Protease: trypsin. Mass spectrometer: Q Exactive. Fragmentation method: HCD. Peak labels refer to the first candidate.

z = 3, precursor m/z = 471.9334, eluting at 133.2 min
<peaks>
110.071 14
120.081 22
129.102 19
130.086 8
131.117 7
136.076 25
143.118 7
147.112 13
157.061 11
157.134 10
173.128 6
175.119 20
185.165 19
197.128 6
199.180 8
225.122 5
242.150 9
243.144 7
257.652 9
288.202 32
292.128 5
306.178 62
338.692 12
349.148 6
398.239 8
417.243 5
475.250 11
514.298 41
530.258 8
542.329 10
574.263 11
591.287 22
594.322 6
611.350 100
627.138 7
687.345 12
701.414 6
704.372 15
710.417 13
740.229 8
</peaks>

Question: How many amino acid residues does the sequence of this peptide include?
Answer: A total of 12 residues.

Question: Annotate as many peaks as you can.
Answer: 175.12 -> y1 +R; 288.20 -> y2 +L; 417.24 -> y3 +E; 514.30 -> y4 +P; 257.65 -> y4²⁺; 611.35 -> y5 +P; 306.18 -> y5²⁺; 710.42 -> y6 +V; 243.14 -> b2 +NK; 591.29 -> b5 +YQG; 704.37 -> b6 +I; 594.32 -> y5-NH3; 574.26 -> b5-NH3; 687.35 -> b6-NH3; 197.13 -> int VP; 292.13 -> int YQ; 349.15 -> int YQG; 398.24 -> int QGIV; 136.08 -> Y immonium

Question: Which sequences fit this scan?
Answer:
* NKYQGIVPPELR (confidence 99%)

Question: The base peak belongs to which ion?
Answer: The ion at m/z 611.350 is y5, corresponding to the last 5 residues (PPELR), charge 1+.

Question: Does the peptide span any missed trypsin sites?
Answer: 1: after K2.

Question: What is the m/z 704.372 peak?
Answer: m/z 704.372 is assigned as b6, that is, the first 6 residues (NKYQGI), charge 1+.

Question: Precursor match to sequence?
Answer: The computed m/z is 471.9331; the error is therefore +0.5 ppm.